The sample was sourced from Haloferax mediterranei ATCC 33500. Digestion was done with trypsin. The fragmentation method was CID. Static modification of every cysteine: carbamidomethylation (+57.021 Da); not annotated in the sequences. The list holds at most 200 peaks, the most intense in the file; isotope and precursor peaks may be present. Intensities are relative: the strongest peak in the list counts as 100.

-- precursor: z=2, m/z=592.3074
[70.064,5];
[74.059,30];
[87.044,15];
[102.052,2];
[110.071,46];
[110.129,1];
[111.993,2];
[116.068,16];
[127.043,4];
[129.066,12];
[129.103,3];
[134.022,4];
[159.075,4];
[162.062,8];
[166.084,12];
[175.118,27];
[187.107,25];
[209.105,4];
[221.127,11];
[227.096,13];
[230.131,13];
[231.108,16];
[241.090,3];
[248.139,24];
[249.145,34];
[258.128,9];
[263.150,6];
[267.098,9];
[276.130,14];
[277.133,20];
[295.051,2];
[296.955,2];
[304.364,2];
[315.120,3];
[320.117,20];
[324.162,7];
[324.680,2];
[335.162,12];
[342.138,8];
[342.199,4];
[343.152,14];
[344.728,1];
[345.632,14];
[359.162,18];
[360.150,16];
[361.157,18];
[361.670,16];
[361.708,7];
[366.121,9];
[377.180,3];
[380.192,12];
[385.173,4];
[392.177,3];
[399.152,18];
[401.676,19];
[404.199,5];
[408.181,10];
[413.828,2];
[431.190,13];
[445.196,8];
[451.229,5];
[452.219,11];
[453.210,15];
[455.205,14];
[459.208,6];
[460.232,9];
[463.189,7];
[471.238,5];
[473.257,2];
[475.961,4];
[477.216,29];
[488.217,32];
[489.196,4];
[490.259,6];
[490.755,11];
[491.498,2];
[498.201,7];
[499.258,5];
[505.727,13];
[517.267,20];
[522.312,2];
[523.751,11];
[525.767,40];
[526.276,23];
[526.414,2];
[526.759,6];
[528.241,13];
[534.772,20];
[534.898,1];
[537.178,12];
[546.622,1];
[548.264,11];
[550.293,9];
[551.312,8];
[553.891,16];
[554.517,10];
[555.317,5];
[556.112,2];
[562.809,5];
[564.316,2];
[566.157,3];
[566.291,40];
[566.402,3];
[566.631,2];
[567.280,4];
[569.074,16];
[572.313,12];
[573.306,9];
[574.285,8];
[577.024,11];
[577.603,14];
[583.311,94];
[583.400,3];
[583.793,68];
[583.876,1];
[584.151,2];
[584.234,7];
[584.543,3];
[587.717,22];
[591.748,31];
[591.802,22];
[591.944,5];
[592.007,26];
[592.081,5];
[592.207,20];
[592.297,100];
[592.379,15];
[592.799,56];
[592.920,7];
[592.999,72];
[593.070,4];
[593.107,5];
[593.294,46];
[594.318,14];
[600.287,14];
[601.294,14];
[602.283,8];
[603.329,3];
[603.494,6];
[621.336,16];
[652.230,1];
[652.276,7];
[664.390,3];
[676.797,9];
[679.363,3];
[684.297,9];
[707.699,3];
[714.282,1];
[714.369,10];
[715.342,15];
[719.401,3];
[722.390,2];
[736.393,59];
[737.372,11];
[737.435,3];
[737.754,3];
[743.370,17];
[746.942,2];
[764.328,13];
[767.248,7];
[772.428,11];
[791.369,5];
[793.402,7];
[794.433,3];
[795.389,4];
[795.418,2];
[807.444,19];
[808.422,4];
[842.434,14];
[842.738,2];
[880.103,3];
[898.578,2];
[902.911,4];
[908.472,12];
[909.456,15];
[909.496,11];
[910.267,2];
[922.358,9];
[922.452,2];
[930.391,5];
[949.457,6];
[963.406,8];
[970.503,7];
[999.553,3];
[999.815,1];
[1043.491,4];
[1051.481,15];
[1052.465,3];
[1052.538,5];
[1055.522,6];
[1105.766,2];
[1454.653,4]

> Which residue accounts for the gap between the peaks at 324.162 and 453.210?
Measured gap 129.048 versus residue mass 129.043: a match to glutamate (E).

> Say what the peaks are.
y1+ at 116.07, y2+ at 187.11, y3+ at 324.16, y4+ at 453.21, y5+ at 566.29, y6+ at 679.36, y7+ at 736.39, y8+ at 807.44, y9+ at 908.47, y10+ at 1055.52, b2+ at 276.13, b3+ at 377.18, b9++ at 499.26, b10++ at 534.77, b2-H2O+ at 258.13, b3-H2O+ at 359.16, b3-NH3+ at 360.15, b4-NH3+ at 431.19, b5-NH3+ at 488.22, b7-NH3+ at 714.37, b8-H2O+ at 842.43, b9-H2O++ at 490.26, b9-NH3++ at 490.76, b10-H2O++ at 525.77, a2+ at 248.14, precursor-H2O++ at 583.31, precursor-NH3++ at 583.79, int LEH at 380.19, int LEHA at 451.23, Imm-P at 70.06, Imm-T at 74.06, Imm-H at 110.07

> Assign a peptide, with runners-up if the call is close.
QFTAGILEHAP
Reliability: secure, 99%

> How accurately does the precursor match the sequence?
The error is -2.6 ppm relative to the theoretical m/z of 592.3089.

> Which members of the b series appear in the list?
b2, b3, b9 and b10.

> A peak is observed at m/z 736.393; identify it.
mz=736.393; ion=y7+; description=the last 7 residues (GILEHAP), charge 1+